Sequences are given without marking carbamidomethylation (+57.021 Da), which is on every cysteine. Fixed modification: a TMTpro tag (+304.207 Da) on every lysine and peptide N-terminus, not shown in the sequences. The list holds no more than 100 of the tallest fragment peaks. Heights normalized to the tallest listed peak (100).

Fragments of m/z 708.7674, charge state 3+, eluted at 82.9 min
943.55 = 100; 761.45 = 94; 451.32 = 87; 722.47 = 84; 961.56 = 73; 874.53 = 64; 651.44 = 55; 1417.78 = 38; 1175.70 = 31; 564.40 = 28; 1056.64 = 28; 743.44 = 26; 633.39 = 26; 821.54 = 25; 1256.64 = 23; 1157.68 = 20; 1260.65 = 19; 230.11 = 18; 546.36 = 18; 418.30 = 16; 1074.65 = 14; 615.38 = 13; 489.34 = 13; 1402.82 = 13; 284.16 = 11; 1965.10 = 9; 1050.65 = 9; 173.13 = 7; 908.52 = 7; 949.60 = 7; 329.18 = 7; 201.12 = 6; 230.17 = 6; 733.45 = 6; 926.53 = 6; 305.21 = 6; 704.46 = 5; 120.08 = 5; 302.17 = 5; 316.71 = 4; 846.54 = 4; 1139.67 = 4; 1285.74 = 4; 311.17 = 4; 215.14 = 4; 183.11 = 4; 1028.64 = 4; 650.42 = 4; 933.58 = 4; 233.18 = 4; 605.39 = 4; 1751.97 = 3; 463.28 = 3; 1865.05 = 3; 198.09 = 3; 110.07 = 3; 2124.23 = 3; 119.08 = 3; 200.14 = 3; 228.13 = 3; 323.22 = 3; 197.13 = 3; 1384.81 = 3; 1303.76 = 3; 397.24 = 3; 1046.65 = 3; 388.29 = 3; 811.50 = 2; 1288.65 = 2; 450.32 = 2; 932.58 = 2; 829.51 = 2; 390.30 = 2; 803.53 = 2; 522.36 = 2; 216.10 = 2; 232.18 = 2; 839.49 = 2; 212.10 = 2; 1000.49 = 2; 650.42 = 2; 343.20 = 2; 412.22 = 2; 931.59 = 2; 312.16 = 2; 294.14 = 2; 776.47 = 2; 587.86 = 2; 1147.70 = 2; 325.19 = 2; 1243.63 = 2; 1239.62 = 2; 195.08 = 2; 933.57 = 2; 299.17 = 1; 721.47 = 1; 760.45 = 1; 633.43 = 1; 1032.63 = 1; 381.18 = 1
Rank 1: LAGSQLSITQVASIK (secure, 99%)
Modifications: only the fixed ones
Elemental formula: C82[13C]14H168N20[15N]4O28
Theoretical neutral mass: 2123.2811 Da
Matched intensity: 83%
Backbone bonds with an ion: 14 of 14
Precursor neutral mass: 2123.280 Da
Fragment assignments:
mz,ion
173.13,internal LS-CO
183.11,internal LS-H2O
197.13,internal IT-H2O
198.09,internal SQ-H2O
200.14,internal QV-CO
201.12,internal LS
212.10,internal TQ-H2O
215.14,internal IT
216.10,internal SQ
228.13,internal QV
230.11,internal TQ
284.16,internal SIT-H2O
299.17,internal QVA
302.17,internal SIT
305.21,tag ion
311.17,internal SQL-H2O
325.19,internal ITQ-H2O
329.18,internal SQL
343.20,internal ITQ
390.30,a1
418.30,b1
451.32,y1
489.34,b2
546.36,b3
564.40,y2
605.39,a4
615.38,b4-H2O
633.39,b4
633.43,y3-H2O
651.44,y3
704.46,y4-H2O
722.47,y4
733.45,a5
743.44,b5-H2O
761.45,b5
803.53,y5-H2O
821.54,y5
846.54,a6
874.53,b6
931.59,y6-H2O
932.58,y6-NH3
933.57,a7
943.55,b7-H2O
949.60,y6
961.56,b7
1032.63,y7-H2O
1046.65,a8
1050.65,y7
1056.64,b8-H2O
1074.65,b8
1147.70,a9
1157.68,b9-H2O
1175.70,b9
1285.74,b10-H2O
1303.76,b10
1384.81,b11-H2O
1402.82,b11

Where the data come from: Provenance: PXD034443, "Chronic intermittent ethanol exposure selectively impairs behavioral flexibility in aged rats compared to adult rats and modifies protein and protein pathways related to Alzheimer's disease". Sample source (organism): Rattus norvegicus. The sample: material: hippocampus; time: aged (70 weeks old at start); tmt mix: ethanol gavage and water gavage rats; fraction: 5. Digestion enzyme: trypsin. The spectra were recorded on Q Exactive HF.